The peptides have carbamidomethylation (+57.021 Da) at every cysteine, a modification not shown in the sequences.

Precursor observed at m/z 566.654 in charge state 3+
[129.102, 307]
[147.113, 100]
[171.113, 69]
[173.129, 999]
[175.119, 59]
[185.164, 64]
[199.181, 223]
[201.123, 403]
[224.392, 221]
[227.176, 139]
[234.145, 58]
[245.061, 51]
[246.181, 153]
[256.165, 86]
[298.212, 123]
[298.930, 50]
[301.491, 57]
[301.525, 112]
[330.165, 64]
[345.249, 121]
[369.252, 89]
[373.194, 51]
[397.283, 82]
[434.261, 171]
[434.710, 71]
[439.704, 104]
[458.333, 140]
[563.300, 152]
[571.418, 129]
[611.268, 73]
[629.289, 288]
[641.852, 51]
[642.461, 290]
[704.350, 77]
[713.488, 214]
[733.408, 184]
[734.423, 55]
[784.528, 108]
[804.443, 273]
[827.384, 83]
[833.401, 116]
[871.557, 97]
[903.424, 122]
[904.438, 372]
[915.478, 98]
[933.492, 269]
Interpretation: KAGGEEGPTSAAAILVVK
Confidence: 99%
Elemental formula: C74H128N20O25
Intensity explained: 47%
Bonds covered: 10 of 17
Order not shown by the fragments: K1-G7, P8-T9
Explained peaks: 129.102 y1-H2O, 147.113 y1, 173.129 y3++, 246.181 y2, 256.165 internal AAI, 298.212 internal AIL, 345.249 y3, 369.252 internal AAIL, 397.283 internal AILV, 458.333 y4, 571.418 y5, 629.289 b7, 642.461 y6, 713.488 y7, 784.528 y8, 827.384 b9, 871.557 y9

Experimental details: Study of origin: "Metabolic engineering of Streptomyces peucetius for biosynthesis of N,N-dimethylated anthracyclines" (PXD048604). Species: Streptomyces peucetius subsp. caesius. The proteins were cleaved with trypsin. Instrument used: Q Exactive HF. Fragmentation used: HCD.